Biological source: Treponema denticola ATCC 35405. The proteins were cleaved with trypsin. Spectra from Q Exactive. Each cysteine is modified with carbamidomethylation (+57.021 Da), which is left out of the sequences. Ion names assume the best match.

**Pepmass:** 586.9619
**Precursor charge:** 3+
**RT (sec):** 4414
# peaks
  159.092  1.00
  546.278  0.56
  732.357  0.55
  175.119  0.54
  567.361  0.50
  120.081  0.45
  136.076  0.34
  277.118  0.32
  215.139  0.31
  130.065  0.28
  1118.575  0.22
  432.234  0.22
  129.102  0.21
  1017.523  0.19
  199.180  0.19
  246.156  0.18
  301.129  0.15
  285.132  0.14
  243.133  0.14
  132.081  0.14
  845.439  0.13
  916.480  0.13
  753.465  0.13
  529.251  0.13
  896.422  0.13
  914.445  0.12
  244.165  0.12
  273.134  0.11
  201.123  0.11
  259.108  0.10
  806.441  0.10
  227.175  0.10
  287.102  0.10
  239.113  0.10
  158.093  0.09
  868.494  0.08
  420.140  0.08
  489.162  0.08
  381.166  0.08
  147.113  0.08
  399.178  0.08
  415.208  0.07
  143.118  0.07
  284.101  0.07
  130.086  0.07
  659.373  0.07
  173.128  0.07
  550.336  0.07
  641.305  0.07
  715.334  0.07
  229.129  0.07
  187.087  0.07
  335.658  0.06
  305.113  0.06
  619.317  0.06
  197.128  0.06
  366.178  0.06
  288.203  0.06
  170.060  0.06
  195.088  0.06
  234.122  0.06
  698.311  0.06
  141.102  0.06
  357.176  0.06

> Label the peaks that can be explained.
175.119 = y1, 246.156 = y2, 432.234 = y3, 546.278 = y4, 732.357 = y5, 845.439 = y6, 916.480 = y7, 1017.523 = y8, 1118.575 = y9, 243.133 = b2, 357.176 = b3, 641.305 = b5, 914.445 = b8, 158.093 = y1-NH3, 229.129 = y2-NH3, 415.208 = y3-NH3, 529.251 = y4-NH3, 715.334 = y5-NH3, 619.317 = y10-H2O^2+, 896.422 = b8-H2O, 215.139 = a2, 239.113 = internal HT, 273.134 = internal WN-CO, 285.132 = internal FH, 301.129 = internal WN, 399.178 = internal NFH, 120.081 = immonium F, 159.092 = immonium W

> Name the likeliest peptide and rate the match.
LENFHTTALWNWAR (confidence 99%)